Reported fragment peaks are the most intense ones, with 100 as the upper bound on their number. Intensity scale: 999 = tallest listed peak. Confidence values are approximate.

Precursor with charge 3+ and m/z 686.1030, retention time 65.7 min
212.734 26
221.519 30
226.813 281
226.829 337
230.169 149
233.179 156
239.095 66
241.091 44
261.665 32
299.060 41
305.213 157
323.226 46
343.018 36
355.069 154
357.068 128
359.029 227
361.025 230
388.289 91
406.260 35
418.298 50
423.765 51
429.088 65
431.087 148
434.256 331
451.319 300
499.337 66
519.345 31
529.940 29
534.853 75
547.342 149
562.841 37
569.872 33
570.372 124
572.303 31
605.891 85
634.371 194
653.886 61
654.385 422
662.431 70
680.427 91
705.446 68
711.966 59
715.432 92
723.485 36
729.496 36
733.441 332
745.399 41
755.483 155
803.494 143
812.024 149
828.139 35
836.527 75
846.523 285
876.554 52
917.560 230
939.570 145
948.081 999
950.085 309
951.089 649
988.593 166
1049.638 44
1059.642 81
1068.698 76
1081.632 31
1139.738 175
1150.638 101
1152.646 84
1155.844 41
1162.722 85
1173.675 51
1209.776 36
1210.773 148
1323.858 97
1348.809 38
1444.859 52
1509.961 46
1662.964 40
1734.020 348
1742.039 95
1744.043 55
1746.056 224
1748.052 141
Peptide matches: {"[TMTpro]-EISVLAAANK[TMTpro]K[TMTpro]": 0.99}
PTMs: a TMTpro tag on the N-terminus, a TMTpro tag on K10 and a TMTpro tag on K11 | Theoretical neutral mass: 2055.2874 Da | Mass error: -0.1 ppm | Intensity explained: 37% | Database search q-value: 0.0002 | Protein: Two-component response regulator (Bd2402, Q6MKI8) | Position in protein: 613-623 | Precursor neutral mass: 2055.287 Da
Peak identities:
mz,ion
451.319,y1 +K[TMTpro]
499.337,y3++ +NK[TMTpro]
1068.698,y4 +A
534.853,y4++
1139.738,y5 +A
570.372,y5++
1210.773,y6 +A
605.891,y6++
1323.858,y7 +L
662.431,y7++
711.966,y8++ +V
1509.961,y9 +S
755.483,y9++
812.024,y10++ +I
434.256,b1 +[TMTpro]-E
547.342,b2 +I
634.371,b3 +S
733.441,b4 +V
846.523,b5 +L
917.560,b6 +A
988.593,b7 +A
1059.642,b8 +A
1173.675,b9 +N
803.494,b10++ +K[TMTpro]
715.432,b4-H2O
406.260,a1
519.345,a2
705.446,a4
680.427,p-NH3+++
305.213,whole tag

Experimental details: Biological source: Bdellovibrio bacteriovorus HD100. Proteins were cut into peptides with trypsin. Instrument of acquisition: Orbitrap Fusion Lumos.